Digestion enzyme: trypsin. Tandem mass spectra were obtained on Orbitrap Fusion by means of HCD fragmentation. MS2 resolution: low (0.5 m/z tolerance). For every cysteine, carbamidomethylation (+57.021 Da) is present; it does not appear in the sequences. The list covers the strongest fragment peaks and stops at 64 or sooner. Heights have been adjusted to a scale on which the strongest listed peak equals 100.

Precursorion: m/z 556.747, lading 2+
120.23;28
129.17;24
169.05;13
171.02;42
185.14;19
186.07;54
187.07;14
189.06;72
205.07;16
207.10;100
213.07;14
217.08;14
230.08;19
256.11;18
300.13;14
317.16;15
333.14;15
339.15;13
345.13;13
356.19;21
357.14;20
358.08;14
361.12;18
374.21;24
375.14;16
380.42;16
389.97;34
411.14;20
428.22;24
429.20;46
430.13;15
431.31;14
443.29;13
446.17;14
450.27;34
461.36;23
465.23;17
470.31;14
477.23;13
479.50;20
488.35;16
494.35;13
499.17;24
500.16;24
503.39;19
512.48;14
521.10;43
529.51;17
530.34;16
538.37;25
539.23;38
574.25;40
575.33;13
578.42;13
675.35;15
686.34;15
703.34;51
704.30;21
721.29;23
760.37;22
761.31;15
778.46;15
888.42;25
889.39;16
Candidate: QTTDAGFGQST
Probability: 99%
Lower-ranked matches: nothing close
Formula: C45H69N13O20
Calculated mass: 1111.4782 Da
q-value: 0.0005
Residues whose order the peaks leave open: Q1-T2, T3-D4, A5-G6, S10-T11
What each peak is:
mz,ion
207.10,y2
539.23,y5
230.08,b2
446.17,b4
574.25,b6
721.29,b7
778.46,b8
189.06,y2-H2O
317.16,y3-H2O
374.21,y4-H2O
213.07,b2-NH3
428.22,b4-H2O
429.20,b4-NH3
499.17,b5-H2O
703.34,b7-H2O
760.37,b8-H2O
888.42,b9-H2O
430.13,b4-NH3 isotope
575.33,b6 isotope